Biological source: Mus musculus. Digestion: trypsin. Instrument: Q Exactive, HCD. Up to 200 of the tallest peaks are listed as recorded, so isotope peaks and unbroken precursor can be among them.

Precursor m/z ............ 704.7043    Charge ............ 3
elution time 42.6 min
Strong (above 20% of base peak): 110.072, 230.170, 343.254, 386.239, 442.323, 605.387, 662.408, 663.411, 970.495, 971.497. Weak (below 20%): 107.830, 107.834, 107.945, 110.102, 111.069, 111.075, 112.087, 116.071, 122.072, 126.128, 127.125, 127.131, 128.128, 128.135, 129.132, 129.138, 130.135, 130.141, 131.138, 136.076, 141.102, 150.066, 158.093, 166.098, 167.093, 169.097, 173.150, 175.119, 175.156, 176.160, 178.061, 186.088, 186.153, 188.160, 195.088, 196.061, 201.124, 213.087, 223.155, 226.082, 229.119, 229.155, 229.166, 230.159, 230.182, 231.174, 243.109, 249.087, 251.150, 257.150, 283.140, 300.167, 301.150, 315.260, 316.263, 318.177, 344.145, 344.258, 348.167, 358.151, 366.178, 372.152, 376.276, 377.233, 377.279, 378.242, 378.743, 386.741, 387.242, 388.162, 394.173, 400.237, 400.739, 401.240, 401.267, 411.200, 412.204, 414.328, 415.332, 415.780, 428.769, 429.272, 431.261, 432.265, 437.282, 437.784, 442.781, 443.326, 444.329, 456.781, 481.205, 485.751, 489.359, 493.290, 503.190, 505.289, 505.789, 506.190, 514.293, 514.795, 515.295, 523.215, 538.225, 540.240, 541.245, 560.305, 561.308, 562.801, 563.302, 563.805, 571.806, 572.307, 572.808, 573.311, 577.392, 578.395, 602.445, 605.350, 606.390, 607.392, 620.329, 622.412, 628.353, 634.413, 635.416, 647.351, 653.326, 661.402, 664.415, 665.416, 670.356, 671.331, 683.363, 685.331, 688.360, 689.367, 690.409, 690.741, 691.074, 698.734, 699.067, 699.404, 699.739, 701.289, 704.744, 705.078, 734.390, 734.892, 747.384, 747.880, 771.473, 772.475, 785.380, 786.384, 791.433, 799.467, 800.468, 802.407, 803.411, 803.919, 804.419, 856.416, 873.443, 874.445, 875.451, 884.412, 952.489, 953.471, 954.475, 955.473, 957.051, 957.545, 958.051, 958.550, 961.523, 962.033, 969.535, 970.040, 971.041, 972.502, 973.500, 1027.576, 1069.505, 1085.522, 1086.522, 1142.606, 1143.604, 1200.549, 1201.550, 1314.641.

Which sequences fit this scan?
(+229.16)-IVYGHLDDPANQEIE(+14.02)R
Posterior probability: 0.90
Other candidates: none

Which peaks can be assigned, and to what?
- imm(H), 110.07
- imm(H) iso1, 111.08
- imm(R-NH3), 112.09
- reporter, 126.13
- reporter, 127.13
- reporter, 127.13
- reporter, 128.13
- reporter, 128.14
- reporter, 129.13
- reporter, 129.14
- reporter, 130.14
- reporter, 130.14
- reporter, 131.14
- imm(Y), 136.08
- internal PA-CO, 141.10
- y1-NH3, 158.09
- internal GH-CO, 167.09
- internal PA, 169.10
- y1, 175.12
- internal AN, 186.09
- internal GH, 195.09
- internal LD-CO, 201.12
- internal DP, 213.09
- internal HL-CO, 223.16
- internal LD, 229.12
- internal IE(+14.02)-CO, 229.16
- tag ion, 230.17
- tag ion iso1, 231.17
- internal NQ, 243.11
- internal HL, 251.15
- internal IE(+14.02), 257.15
- internal PAN, 283.14
- y2-H2O, 300.17
- y2-NH3, 301.15
- a1, 315.26
- a1 iso1, 316.26
- y2, 318.18
- b1, 343.25
- internal LDD, 344.15
- b1 iso1, 344.26
- internal YGH, 358.15
- internal HLD, 366.18
- internal NQE, 372.15
- b5++, 400.24
- b5++ iso1, 400.74
- b5++ iso2, 401.24
- internal PANQ, 411.20
- internal PANQ iso1, 412.20
- a2, 414.33
- a2 iso1, 415.33
- y3, 431.26
- y3 iso1, 432.27
- b2, 442.32
- b2 iso1, 443.33
- b2 iso2, 444.33
- b6++, 456.78
- internal HLDD, 481.21
- y8++, 485.75
- b7-H2O++, 505.29
- b7-H2O++ iso1, 505.79
- b7++, 514.29
- b7++ iso1, 514.80
- b7++ iso2, 515.30
- internal PANQE, 540.24
- internal PANQE iso1, 541.25
- y4, 560.31
- y4 iso1, 561.31
- b8-H2O++, 562.80
- b8-H2O++ iso1, 563.30
- b8-H2O++ iso2, 563.81
- b8++, 571.81
- b8++ iso1, 572.31
- b8++ iso2, 572.81
- b8++ iso3, 573.31
- a3, 577.39
- a3 iso1, 578.40
- b3, 605.39
- b3 iso1, 606.39
- b3 iso2, 607.39
- b9++, 620.33
- a4, 634.41
- a4 iso1, 635.42
- internal PANQEI, 653.33
- b4, 662.41
- b4 iso1, 663.41
- b4 iso2, 664.42
- b4 iso3, 665.42
- y5-H2O, 670.36
- y5-NH3, 671.33
- y5, 688.36
- y5 iso1, 689.37
- a5, 771.47
- a5 iso1, 772.48
- y6-NH3, 785.38
- y6-NH3 iso1, 786.38
- b5, 799.47
- b5 iso1, 800.47
- y6, 802.41
- y6 iso1, 803.41
- y6 iso2, 804.42
- y7-NH3, 856.42
- y7, 873.44
- y7 iso1, 874.45
- y7 iso2, 875.45
- y8-H2O, 952.49
- y8-NH3, 953.47
- y8-NH3 iso1, 954.48
- y8-NH3 iso2, 955.47
- y8, 970.50
- y8 iso1, 971.50
- y8 iso2, 972.50
- y8 iso3, 973.50
- b7, 1027.58
- y9, 1085.52
- y9 iso1, 1086.52
- b8, 1142.61
- y10, 1200.55
- y10 iso1, 1201.55

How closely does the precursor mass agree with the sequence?
The error is +2.9 ppm, given a calculated m/z of 704.7023.

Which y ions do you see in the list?
y1, y2, y3, y4, y5, y6, y7, y8, y9 and y10.